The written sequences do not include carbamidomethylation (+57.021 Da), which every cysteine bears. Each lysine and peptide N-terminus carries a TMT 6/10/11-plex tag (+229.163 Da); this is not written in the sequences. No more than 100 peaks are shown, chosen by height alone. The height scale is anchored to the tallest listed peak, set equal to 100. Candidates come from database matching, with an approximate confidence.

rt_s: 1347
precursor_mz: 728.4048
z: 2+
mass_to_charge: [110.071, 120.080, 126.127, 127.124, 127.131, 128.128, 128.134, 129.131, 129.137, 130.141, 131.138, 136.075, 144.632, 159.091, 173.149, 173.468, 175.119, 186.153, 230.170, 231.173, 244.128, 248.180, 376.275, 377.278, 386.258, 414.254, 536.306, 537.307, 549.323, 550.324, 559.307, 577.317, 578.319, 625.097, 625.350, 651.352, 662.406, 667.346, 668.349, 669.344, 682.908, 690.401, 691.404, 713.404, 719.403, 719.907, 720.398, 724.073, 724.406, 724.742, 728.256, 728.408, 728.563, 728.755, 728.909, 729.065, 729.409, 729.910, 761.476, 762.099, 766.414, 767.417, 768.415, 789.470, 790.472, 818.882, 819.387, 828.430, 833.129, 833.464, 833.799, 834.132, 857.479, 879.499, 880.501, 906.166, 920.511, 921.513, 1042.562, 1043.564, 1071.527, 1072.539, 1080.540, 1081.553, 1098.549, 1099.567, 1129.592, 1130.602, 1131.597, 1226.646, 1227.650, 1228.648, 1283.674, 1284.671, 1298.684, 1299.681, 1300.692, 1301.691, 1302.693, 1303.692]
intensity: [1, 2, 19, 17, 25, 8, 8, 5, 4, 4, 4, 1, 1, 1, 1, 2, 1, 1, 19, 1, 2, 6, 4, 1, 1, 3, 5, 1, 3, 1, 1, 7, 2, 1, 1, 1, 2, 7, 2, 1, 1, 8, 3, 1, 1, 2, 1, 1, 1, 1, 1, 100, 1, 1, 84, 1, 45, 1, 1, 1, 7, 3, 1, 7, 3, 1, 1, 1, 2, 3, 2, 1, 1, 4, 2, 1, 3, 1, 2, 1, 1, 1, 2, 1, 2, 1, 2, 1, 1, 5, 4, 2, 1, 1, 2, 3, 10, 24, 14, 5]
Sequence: PSYIVMCK
Est. probability: 99%
Modified residues: only the fixed ones; Calculated mass: 1454.8031 Da; Cleavages seen: 7 of 7; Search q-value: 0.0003; Observed mass: 1454.795 Da; Order not shown by the fragments: none
Assignments: 126.127 = reporter, 127.124 = reporter, 127.131 = reporter, 128.128 = reporter, 128.134 = reporter, 129.131 = reporter, 129.137 = reporter, 130.141 = reporter, 131.138 = reporter, 136.075 = imm Y, 230.170 = tag ion, 231.173 = tag ion M+1, 376.275 = y1, 377.278 = y1 M+1, 386.258 = a2, 414.254 = b2, 536.306 = y2, 537.307 = y2 M+1, 549.323 = a3, 550.324 = a3 M+1, 559.307 = b3-18, 577.317 = b3, 578.319 = b3 M+1, 662.406 = a4, 667.346 = y3, 668.349 = y3 M+1, 690.401 = b4, 691.404 = b4 M+1, 719.403 = parent-18^2, 719.907 = parent-18^2 M+1, 728.408 = parent^2, 728.909 = parent^2 M+1, 729.409 = parent^2 M+2, 729.910 = parent^2 M+3, 761.476 = a5, 766.414 = y4, 767.417 = y4 M+1, 768.415 = y4 M+2, 789.470 = b5, 790.472 = b5 M+1, 879.499 = y5, 880.501 = y5 M+1, 920.511 = b6, 921.513 = b6 M+1, 1042.562 = y6, 1043.564 = y6 M+1, 1080.540 = b7, 1129.592 = y7, 1130.602 = y7 M+1, 1131.597 = y7 M+2

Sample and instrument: Organism of origin: Thermochaetoides thermophila. Conditions of this sample: strain: CGMCC 3.17990; material: mycelium; medium: CCM medium; time: 3 days growth; temperature: 30, 50 and 55 °C mixed in one TMT set; fraction: 8. Peptides were produced with trypsin as the protease. Spectra from Q Exactive Plus, fragmentation method HCD.